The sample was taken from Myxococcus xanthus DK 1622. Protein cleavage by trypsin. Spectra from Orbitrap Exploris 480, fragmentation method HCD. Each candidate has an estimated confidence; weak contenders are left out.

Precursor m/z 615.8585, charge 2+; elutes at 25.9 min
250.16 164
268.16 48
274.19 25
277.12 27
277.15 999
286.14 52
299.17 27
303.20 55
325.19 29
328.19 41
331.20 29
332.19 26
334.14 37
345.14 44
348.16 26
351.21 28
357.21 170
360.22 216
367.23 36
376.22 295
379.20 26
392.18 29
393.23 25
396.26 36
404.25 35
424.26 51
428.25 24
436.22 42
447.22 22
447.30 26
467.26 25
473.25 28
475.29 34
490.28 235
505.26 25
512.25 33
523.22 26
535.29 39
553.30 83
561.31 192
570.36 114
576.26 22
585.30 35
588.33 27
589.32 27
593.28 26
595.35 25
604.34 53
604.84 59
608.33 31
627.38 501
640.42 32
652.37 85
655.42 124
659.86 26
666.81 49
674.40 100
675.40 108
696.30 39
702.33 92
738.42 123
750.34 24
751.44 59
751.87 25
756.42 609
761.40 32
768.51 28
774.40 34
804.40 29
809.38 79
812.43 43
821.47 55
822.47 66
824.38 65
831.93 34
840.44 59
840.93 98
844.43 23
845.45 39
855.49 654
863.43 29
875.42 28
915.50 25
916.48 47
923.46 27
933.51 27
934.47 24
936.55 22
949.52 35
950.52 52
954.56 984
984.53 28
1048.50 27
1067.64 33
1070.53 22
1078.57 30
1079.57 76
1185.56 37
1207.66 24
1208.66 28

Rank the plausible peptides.
YIVVEGPIGVGK (near certain)

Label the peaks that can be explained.
277.15  b2
954.56  y10
855.49  y9
756.42  y8
627.38  y7
376.22  b3
360.22  y4
738.42  y8-H2O
570.36  y6
303.20  y3
604.34  b5
286.14  internal VEG
424.26  internal PIGVG
268.16  internal GPI
328.19  internal VVE
367.23  internal PIGV
475.29  b4
1067.64  y11
325.19  internal GPIG
447.30  a4
428.25  y9^2
936.55  y10-H2O
Likely interfering peptide: YGTDAQKEQFLAPFAR, 3+, precursor 614.64. Ions: y3 393.23, y4 490.28, y5 561.31, y7 821.47, y9 1078.57